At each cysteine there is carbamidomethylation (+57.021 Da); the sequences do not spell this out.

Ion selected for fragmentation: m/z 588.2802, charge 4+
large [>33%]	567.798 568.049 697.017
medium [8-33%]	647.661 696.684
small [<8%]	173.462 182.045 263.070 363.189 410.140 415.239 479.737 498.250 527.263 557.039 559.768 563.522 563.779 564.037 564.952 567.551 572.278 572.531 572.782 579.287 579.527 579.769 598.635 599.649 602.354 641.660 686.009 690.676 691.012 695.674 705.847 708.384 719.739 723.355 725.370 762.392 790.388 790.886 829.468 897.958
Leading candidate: DM[Oxidation]FFTLSVDRYSFPSGHATR, 90%
Modifications: oxidation on M2
Calculated mass: 2349.0848 Da
Precursor error: +2.9 ppm
Share of listed intensity explained: 31%
Backbone bonds with an ion: 7 of 19
From protein: Polyisoprenoid diphosphate/phosphate phosphohydrolase PLPP6 (Plpp6, Q9D4F2)
Precursor neutral mass: 2349.092 Da
Ion assignments:
263.070 → b2
363.189 → y7²⁺
410.140 → b3
498.250 → y13³⁺
527.263 → y14³⁺
564.952 → y15³⁺
572.278 → precursor-CH4SO⁴⁺
572.531 → precursor-CH4SO⁴⁺ 13C
572.782 → precursor-CH4SO⁴⁺ 13C2
598.635 → y16³⁺
647.661 → y17³⁺
696.684 → y18³⁺
697.017 → y18³⁺ 13C
725.370 → y7
790.388 → y14²⁺
790.886 → y14²⁺ 13C

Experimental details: The analysed material came from Mus musculus. The sample: run type: fraction series; strain: C57BL/6; material: cerebellum; extract: synaptosome fraction; treatment: DSSO cross-linking; fraction: SCX fraction 18. Enzyme: trypsin. Fragmentation: CID; instrument: LTQ Orbitrap Elite.